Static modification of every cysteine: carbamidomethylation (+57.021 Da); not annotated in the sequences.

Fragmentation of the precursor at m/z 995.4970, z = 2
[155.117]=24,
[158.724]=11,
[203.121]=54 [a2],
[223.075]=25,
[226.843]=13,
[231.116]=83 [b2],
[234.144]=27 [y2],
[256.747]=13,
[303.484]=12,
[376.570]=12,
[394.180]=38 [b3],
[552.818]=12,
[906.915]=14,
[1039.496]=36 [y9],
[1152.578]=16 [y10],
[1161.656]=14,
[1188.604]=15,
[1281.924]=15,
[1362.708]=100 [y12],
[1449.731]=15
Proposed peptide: VMYFSPLLALTEDFESK (probable)
PTMs: none
Monoisotopic mass: 1988.9805 Da
Share of listed intensity explained: 65%
Bonds covered: 6 of 16
Taxon: Nitrososphaera viennensis
Precursor neutral mass: 1988.979 Da
Order taken from the database: V1-M2, F4-S5, P6-L7, A9-E15, S16-K17

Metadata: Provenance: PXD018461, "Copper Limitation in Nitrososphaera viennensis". Sample source (organism): Nitrososphaera viennensis EN76. Sample details: strain: EN76; material: cells; treatment: copper limitation (TETA chelator); time: 13 days; extract: TRIzol protein extract. Proteolytic enzyme: trypsin. The experiment used Q Exactive Plus as its mass spectrometer. Fragments with a clear isotope pattern were recalculated as singly charged ions.